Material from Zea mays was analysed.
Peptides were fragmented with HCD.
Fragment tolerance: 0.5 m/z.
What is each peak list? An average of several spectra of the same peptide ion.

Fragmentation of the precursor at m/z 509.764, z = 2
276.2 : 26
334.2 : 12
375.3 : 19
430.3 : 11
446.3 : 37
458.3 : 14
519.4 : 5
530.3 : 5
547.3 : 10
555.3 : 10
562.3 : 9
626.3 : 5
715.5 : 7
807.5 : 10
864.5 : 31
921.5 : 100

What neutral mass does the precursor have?
M = (m/z − 1.00728) × 2 = 1017.513 Da.

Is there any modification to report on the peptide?
No modifications to list.

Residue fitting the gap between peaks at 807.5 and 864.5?
The peaks are 57.0 apart, matching glycine (G) with residue mass 57.0.

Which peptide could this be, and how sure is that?
PGGVFDAVEK
Confidence: 0.99

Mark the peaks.
y9 921.5; y4 446.3; y8 864.5; y2 276.2; y3 375.3; b5 458.3; a5 430.3; b6-H2O 555.3; y7 807.5; a8 715.5; b7-H2O 626.3